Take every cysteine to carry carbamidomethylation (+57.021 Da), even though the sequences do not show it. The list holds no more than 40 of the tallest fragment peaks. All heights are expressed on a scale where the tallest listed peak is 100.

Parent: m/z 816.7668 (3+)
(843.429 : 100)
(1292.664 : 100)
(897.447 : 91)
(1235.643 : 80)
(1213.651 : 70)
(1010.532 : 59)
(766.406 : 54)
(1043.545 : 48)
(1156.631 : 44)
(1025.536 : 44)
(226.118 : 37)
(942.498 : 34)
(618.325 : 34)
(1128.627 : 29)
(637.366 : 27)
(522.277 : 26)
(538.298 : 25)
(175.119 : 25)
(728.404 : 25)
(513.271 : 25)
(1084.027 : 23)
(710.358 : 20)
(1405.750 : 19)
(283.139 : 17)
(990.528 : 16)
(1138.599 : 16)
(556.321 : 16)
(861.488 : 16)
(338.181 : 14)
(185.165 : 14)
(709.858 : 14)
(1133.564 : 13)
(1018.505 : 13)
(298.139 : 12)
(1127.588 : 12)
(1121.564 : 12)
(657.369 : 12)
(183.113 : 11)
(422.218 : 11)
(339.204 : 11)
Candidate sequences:
  RVSVNTAN(+0.98)VTLGPQLMEVTVYR | 0.99
Modified residues: deamidation on N8
Monoisotopic mass: 2447.2842 Da
Precursor mass error: -2.3 ppm
Share of listed intensity explained: 85%
Protein: Transmembrane glycoprotein NMB (GPNMB, Q14956)
Residues: 193-214
Order not shown by the fragments: R1-N5, T19-V20
Fragment annotation:
175.12: y1
226.12: int. PQ
283.14: int. GPQ
338.18: y2
339.20: int. PQL
422.22: b8++
513.27: b10-H2O++
522.28: b10++
538.30: y4
556.32: b5
618.33: y10++
637.37: y5
657.37: b6
728.40: b7
766.41: y6
843.43: b8
897.45: y7
942.50: b9
1010.53: y8
1025.54: b10-H2O
1043.55: b10
1121.56: y9-NH3
1138.60: y9
1156.63: b11
1213.65: b12
1235.64: y10
1292.66: y11
1405.75: y12

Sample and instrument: Sample from Homo sapiens. The sample: material: lung tissue; clinical group: lung adenocarcinoma tumor; method: nanoLC-MS/MS, Q Exactive Plus, data-dependent, label-free. Ion dissociation was performed by HCD.